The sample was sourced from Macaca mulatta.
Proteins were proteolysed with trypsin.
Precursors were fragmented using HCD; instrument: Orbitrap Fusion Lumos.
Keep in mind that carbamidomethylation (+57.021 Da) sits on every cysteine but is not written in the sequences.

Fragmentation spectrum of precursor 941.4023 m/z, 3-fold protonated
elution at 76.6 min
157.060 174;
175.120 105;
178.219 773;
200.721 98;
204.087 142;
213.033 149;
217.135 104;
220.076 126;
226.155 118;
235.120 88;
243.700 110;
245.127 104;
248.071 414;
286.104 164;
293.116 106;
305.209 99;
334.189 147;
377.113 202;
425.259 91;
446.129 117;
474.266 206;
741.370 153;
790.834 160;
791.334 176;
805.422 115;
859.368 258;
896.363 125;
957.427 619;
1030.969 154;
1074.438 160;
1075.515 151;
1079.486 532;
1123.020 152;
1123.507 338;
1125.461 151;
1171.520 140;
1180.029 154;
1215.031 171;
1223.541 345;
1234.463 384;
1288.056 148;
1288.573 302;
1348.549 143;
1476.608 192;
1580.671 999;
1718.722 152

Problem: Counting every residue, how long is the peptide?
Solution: The peptide is 25 residues long.

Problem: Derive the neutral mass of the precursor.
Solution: 2821.185 Da, the result of (m/z minus 1.00728) times 3.

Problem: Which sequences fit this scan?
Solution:
#1 SCESNSPFPVHPGTAECCTTEGLER - 99%

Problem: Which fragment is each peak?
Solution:
- 175.120: y1
- 217.135: internal PF-CO
- 220.076: a2
- 235.120: internal HP
- 245.127: internal PF
- 248.071: b2
- 334.189: internal PVH
- 377.113: b3
- 446.129: b4-H2O
- 474.266: y4
- 790.834: y14 2+
- 791.334: y14 2+ 13C
- 859.368: y15 2+
- 957.427: y17 2+
- 1030.969: y18 2+
- 1079.486: y19 2+
- 1123.020: y20 2+
- 1125.461: y9
- 1171.520: y21-NH3 2+
- 1180.029: y21 2+
- 1215.031: y22-NH3 2+
- 1223.541: y22 2+
- 1288.056: y23 2+
- 1580.671: y14

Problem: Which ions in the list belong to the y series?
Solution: y1, y4, y9, y14, y15, y17, y18, y19, y20, y21, y22 and y23.

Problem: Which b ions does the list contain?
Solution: b2 and b3.

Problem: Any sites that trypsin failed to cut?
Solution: Missed cleavages: none.